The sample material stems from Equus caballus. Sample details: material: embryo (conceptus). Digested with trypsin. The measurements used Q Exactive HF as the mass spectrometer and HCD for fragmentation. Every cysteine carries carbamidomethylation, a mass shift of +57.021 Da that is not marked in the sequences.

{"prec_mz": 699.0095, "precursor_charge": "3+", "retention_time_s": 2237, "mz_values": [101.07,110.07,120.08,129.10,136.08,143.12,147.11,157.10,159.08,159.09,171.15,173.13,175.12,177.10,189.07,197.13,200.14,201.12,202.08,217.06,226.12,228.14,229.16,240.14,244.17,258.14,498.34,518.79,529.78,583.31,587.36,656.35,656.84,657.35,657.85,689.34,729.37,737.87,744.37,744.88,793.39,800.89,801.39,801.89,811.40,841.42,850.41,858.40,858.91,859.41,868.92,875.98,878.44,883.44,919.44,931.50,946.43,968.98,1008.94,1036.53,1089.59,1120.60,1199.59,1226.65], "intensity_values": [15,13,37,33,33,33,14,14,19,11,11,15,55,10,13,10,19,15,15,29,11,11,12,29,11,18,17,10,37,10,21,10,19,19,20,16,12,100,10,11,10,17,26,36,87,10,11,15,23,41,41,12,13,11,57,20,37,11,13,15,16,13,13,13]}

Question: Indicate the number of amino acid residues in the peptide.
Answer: The peptide is 19 residues long.

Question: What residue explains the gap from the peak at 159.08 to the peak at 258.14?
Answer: A difference of 99.06 is observed; it matches valine (V), residue mass 99.07.

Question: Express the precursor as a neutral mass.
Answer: 2094.007 Da; that is (m/z − 1.00728) times 3.

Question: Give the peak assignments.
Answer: [(120.08, "immonium F"), (159.08, "b2"), (175.12, "y1"), (240.14, "b3-H2O"), (258.14, "b3"), (529.78, "y9^2+"), (587.36, "y5"), (689.34, "y12^2+"), (737.87, "y13^2+"), (811.40, "y14^2+"), (868.92, "y15^2+"), (919.44, "y16^2+"), (968.98, "y17^2+")]

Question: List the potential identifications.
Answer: GTVTDFPGFDERADAEVLR (prob. 0.99)

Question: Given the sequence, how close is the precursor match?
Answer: Theoretical m/z = 699.0079, thus error = +2.3 ppm.

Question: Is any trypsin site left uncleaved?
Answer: 1 in total, after R12.

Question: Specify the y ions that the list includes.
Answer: y1, y5, y9, y12, y13, y14, y15, y16 and y17.

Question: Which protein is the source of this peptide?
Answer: Annexin (ANXA5, A0A3Q2I5B6), residues 36 to 54.